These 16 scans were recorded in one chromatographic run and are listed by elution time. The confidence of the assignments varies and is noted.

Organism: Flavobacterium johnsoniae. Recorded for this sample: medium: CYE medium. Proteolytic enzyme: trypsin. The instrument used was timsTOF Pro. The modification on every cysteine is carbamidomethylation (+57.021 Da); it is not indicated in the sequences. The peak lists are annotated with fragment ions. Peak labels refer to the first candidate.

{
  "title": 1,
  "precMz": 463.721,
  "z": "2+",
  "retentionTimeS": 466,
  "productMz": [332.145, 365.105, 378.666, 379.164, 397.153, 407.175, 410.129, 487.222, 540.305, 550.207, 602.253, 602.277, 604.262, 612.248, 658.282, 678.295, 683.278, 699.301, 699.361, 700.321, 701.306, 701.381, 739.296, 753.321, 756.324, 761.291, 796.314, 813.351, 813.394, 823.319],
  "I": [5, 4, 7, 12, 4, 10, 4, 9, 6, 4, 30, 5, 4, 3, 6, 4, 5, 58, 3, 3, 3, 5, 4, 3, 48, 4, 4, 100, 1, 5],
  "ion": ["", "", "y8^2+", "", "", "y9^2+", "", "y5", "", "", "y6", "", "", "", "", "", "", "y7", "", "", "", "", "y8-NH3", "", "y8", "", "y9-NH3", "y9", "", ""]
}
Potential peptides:
- LGGPDN[Ammonia-loss]GGTR (moderate)

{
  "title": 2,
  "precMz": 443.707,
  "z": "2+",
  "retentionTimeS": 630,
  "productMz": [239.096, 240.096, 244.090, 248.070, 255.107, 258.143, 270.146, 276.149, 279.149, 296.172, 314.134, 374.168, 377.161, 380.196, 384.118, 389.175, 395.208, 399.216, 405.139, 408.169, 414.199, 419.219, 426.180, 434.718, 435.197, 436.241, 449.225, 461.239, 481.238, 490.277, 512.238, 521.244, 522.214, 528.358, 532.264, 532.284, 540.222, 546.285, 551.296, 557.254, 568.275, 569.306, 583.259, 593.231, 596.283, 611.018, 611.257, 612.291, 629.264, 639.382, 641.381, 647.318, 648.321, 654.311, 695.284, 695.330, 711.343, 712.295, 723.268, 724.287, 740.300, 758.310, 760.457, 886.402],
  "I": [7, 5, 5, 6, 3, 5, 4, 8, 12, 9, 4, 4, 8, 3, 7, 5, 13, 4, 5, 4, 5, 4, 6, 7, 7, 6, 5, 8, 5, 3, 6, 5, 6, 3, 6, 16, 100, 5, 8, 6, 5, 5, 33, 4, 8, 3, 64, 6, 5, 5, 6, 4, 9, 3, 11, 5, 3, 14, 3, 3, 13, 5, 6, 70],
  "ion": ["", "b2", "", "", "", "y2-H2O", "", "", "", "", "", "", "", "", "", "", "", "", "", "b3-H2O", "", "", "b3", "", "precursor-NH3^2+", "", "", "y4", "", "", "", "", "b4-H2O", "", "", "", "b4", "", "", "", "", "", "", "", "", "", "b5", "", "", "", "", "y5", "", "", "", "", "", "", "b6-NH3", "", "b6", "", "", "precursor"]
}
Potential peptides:
- QE[Dehydrated]WNAEK (weak)

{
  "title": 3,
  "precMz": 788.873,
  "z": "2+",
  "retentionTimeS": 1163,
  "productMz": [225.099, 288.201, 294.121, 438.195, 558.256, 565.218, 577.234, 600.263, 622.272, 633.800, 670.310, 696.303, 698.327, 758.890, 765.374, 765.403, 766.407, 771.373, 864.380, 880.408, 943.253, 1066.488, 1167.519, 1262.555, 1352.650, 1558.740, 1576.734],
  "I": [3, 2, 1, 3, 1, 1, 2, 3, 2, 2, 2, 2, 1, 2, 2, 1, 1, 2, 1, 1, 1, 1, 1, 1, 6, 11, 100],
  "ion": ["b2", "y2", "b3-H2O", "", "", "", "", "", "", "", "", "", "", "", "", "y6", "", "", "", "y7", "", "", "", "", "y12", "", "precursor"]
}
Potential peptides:
- HSSVTNAN[Deamidated]GQYEIR (moderate)

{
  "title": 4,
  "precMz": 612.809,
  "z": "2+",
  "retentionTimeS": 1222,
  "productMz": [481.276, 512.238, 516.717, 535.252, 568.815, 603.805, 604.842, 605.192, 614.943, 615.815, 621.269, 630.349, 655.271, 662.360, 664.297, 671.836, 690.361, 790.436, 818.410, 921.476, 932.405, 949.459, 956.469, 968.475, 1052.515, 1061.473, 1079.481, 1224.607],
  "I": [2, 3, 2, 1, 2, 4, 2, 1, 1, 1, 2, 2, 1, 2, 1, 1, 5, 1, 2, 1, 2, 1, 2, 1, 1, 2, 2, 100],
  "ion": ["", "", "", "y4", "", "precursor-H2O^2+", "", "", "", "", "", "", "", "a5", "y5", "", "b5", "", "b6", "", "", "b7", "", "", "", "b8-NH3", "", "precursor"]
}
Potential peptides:
- RYQLEQMEK (strong)
Modifications: none | Theoretical neutral mass: 1223.5969 Da

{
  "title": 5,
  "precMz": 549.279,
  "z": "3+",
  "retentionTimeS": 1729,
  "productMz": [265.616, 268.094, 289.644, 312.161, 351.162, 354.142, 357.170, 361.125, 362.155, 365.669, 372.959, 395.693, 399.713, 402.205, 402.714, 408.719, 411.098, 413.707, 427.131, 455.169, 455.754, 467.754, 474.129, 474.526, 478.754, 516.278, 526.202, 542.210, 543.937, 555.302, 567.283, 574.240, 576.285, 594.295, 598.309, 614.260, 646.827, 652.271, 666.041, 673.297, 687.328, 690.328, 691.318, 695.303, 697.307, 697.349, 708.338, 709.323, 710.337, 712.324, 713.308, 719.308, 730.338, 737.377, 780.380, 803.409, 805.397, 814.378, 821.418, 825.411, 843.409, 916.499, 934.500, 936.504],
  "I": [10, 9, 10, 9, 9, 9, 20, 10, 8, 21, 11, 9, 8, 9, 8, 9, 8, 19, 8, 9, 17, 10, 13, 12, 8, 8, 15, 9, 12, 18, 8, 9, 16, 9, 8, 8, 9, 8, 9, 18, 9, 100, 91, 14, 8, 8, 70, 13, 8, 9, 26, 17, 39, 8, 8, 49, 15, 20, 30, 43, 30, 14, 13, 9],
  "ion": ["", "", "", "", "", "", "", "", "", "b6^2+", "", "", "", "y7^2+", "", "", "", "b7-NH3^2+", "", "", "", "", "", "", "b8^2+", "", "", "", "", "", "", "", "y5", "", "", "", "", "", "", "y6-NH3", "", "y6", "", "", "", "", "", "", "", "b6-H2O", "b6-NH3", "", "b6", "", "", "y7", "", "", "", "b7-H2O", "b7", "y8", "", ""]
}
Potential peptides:
- QKETQDLLNSCT[Dehydrated]VK (very weak)
- QKETQDLLNS[Dehydrated]CTVK (very weak)

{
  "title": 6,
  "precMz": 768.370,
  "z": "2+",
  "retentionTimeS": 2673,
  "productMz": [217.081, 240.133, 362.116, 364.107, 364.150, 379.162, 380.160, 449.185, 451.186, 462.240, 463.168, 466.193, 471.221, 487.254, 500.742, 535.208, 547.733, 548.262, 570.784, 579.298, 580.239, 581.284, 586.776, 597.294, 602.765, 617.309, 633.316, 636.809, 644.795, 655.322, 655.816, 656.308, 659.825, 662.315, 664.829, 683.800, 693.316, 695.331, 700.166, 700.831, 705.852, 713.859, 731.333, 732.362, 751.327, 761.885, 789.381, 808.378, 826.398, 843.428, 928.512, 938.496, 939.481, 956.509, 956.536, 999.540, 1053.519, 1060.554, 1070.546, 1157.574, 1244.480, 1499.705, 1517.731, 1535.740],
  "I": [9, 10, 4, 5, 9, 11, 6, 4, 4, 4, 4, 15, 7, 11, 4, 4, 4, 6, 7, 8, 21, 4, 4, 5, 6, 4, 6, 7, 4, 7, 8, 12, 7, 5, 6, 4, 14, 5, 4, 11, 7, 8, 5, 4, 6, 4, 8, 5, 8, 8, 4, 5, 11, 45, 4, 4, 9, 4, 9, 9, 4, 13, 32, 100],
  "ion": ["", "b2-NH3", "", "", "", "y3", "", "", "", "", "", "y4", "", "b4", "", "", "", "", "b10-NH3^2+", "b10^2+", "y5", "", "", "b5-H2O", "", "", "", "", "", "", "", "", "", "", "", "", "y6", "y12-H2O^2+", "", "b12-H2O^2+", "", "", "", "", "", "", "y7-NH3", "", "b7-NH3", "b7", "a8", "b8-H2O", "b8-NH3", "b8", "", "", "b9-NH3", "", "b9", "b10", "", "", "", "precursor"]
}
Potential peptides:
- QKETQDLLNSCTV (strong)
Modifications: only the fixed ones | Theoretical neutral mass: 1534.7297 Da

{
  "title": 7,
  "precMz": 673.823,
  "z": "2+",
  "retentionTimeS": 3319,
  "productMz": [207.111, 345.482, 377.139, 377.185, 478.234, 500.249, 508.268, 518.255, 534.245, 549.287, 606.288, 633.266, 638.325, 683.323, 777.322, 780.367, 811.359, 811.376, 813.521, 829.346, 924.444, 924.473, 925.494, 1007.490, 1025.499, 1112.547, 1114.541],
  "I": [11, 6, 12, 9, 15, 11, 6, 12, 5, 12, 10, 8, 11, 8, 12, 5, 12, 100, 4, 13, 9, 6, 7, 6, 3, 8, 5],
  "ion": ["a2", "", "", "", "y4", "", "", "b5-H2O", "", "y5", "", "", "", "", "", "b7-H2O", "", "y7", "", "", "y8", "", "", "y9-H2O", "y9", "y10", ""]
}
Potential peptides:
- YASTIFDAGT[Dehydrated]YR (strong)
Modifications: dehydration on T10 | Theoretical neutral mass: 1345.6303 Da | Protein's organism: Flavobacterium johnsoniae

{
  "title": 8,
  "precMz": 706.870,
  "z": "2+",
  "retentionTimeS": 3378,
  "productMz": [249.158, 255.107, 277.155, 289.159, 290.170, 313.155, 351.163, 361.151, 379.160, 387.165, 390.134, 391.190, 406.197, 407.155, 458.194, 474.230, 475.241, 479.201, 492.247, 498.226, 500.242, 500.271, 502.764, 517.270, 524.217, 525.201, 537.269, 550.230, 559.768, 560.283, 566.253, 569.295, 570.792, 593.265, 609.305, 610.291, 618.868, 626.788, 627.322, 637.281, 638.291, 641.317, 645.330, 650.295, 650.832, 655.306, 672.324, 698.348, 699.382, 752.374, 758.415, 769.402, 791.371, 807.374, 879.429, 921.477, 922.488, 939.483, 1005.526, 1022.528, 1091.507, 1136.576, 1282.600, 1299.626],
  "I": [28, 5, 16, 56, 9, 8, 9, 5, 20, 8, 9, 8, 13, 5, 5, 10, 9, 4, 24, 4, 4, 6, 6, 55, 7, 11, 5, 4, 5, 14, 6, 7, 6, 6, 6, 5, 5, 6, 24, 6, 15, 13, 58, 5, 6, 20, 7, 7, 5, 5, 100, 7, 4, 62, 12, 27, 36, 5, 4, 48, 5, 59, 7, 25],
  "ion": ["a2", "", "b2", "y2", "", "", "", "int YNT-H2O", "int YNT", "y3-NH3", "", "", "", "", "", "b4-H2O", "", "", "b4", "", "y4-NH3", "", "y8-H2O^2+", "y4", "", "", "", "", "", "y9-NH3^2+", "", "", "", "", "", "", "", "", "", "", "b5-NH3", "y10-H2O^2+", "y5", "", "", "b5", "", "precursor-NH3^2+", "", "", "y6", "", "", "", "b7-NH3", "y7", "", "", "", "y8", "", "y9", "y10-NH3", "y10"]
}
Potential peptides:
- IYNTYLQLN[Deamidated]NR (moderate)
- IYNTYLQLNN[Deamidated]R (very weak)

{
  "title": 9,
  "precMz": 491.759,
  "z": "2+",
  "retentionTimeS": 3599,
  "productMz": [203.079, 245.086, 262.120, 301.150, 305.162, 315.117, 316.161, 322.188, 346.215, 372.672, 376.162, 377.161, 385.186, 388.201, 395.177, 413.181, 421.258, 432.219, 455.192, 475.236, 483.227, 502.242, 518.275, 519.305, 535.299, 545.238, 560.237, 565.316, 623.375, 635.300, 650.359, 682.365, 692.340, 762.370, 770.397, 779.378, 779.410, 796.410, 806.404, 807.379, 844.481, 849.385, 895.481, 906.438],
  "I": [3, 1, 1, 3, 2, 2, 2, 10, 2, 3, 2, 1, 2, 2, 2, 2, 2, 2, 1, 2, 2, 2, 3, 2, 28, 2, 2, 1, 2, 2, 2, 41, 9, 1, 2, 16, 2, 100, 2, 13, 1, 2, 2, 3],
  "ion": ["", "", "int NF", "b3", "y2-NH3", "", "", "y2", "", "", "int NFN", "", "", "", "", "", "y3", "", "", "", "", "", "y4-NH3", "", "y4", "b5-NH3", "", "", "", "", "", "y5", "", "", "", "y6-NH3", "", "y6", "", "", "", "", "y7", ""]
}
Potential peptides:
- SVNFNVFR (very strong)
Modifications: none | Theoretical neutral mass: 981.5032 Da | Protein's organism: Flavobacterium johnsoniae

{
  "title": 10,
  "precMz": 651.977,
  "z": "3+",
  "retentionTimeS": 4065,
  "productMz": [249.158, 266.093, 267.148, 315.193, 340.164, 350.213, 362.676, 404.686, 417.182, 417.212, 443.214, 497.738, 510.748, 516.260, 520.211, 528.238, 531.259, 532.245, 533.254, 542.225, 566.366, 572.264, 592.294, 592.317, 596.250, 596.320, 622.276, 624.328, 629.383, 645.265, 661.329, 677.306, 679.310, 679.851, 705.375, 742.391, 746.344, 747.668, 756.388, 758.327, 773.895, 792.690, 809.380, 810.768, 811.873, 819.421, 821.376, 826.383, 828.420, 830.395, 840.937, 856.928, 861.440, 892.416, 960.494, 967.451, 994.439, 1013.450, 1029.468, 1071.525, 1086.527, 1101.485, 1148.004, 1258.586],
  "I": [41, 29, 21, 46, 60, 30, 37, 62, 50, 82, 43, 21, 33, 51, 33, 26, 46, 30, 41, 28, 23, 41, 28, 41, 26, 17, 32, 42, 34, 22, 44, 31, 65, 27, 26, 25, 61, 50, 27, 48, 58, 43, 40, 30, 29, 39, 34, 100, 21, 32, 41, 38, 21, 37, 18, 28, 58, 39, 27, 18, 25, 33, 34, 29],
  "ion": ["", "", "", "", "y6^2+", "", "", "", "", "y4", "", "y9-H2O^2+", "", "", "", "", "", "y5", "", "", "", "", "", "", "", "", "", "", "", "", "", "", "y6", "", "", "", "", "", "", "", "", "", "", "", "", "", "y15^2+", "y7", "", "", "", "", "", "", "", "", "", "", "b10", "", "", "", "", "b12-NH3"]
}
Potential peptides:
- IQAWNNGTGSVFFN[Deamidated]GANR (moderate)

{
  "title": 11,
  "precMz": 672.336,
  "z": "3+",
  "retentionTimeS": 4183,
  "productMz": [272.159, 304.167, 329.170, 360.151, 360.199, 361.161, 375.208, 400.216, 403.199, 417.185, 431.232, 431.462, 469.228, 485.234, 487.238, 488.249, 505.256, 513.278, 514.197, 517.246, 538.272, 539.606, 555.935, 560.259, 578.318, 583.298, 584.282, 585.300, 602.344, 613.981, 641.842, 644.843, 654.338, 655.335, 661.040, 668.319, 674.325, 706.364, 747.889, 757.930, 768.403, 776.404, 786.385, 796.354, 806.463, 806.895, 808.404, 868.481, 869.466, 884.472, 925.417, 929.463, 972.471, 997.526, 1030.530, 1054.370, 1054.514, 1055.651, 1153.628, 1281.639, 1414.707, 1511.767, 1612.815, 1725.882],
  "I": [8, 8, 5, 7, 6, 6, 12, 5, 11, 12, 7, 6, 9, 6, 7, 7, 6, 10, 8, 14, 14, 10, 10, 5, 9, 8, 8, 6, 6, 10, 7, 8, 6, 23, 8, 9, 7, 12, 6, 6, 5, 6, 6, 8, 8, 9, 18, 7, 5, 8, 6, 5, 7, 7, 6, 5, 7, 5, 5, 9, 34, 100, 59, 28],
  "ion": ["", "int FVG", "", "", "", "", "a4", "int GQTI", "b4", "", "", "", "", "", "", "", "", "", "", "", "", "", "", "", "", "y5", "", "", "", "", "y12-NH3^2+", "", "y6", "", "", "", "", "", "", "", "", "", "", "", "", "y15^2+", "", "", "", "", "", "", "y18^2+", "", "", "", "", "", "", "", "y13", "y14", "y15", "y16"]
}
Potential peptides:
- ASMITPDFVGQTIAVHN[Deamidated]GR (very weak)
- VYAGNVDKWRVFGNSM[Oxidation]R (very weak)

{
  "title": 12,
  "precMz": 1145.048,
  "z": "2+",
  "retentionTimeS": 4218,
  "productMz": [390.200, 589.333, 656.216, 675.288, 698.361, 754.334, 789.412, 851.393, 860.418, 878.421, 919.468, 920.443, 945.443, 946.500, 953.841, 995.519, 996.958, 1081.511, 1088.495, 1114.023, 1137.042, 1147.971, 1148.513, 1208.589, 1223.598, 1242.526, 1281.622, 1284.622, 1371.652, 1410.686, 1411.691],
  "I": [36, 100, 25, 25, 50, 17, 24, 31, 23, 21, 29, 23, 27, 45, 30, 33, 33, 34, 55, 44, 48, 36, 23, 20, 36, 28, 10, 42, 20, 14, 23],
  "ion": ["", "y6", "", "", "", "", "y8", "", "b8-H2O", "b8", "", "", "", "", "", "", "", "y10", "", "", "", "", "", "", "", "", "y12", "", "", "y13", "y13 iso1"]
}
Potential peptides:
- IQSSIDAYESLYEAESVNAAK selected as M+1 (moderate)
- IQ[Deamidated]SSIDAYESLYEAESVNAAK (very weak)
Protein's organism: Flavobacterium johnsoniae

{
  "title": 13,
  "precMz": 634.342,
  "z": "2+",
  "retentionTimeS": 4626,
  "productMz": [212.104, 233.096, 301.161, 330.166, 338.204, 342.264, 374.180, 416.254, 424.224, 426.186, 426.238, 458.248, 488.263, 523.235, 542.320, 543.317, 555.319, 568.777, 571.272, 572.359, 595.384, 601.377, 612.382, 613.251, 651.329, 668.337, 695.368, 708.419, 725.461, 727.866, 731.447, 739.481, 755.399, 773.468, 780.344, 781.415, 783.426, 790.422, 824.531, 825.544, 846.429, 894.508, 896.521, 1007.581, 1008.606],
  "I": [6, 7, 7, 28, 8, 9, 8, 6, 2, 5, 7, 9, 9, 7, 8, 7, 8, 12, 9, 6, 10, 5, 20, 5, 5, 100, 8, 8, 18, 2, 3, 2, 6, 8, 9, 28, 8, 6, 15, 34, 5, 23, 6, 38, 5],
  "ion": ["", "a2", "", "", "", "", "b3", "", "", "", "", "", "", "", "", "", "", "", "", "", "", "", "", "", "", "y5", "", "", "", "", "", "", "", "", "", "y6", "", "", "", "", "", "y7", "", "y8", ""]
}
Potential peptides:
- MELLLPNFYK (moderate)

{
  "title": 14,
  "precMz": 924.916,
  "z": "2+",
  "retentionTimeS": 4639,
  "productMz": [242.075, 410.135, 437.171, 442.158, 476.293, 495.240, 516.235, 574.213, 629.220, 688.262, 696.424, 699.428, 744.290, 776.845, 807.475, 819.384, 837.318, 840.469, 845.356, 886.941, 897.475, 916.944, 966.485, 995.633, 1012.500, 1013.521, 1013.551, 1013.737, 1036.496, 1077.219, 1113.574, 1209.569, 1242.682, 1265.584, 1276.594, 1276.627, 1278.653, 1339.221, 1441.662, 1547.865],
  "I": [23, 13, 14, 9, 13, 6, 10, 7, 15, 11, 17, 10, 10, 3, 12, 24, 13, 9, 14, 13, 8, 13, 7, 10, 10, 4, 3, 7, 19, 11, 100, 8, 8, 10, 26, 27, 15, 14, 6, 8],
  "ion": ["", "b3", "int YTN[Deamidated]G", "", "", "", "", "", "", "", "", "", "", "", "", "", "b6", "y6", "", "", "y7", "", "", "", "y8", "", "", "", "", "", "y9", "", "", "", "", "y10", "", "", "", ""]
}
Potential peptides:
- YDMYYTN[Deamidated]GLELFYR (moderate)

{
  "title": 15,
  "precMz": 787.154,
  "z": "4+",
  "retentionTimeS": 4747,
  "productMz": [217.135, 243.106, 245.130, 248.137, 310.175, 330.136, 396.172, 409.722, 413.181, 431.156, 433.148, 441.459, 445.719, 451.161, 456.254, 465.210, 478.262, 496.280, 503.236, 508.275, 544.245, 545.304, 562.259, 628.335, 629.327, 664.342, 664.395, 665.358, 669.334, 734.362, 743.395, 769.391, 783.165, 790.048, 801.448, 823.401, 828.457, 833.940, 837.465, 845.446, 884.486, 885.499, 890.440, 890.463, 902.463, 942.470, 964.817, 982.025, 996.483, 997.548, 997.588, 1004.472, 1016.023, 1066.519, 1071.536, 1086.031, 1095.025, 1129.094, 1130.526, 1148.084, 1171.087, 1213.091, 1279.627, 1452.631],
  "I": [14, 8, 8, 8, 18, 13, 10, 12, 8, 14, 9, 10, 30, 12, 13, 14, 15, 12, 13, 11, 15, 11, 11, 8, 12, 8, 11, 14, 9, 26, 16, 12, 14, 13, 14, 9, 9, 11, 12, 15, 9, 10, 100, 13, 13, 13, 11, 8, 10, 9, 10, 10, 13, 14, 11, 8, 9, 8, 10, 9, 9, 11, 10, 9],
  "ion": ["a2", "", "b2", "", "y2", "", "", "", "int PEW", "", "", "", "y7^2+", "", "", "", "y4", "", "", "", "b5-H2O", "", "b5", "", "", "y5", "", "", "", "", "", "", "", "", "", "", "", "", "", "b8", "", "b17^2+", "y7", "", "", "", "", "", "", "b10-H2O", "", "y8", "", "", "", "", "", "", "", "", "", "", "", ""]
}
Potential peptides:
- IMTSELLGLGLLDKADVQNENPEWPAYK selected as M+1 (weak)
- IMTSELLGLGLLDKADVQ[Deamidated]NENPEWPAYK (very weak)
- IMTSELLGLGLLDKADVQN[Deamidated]ENPEWPAYK (very weak)
Protein's organism: Flavobacterium johnsoniae

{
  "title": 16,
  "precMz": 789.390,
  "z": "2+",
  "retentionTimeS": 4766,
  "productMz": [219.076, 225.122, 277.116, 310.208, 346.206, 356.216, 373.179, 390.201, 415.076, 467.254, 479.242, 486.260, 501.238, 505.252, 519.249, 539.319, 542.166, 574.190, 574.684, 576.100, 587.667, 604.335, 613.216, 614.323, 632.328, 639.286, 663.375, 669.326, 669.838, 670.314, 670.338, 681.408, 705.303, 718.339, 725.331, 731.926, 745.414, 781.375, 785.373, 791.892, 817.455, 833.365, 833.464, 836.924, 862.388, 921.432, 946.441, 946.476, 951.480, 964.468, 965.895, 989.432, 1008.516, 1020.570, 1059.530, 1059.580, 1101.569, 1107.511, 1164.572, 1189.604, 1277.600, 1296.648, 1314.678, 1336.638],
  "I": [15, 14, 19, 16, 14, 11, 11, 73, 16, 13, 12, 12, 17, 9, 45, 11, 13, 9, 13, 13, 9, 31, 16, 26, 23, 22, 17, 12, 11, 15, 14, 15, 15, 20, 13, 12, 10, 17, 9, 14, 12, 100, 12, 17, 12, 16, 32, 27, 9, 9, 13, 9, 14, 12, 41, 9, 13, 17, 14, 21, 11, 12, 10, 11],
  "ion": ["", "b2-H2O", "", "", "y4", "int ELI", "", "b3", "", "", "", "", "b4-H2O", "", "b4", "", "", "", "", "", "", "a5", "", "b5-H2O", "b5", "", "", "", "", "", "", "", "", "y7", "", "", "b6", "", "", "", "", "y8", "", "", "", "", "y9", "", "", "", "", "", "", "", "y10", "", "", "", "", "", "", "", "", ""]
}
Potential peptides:
- ELFELIDENEAAGK (strong)
Modifications: none | Theoretical neutral mass: 1576.7621 Da | Protein's organism: Flavobacterium johnsoniae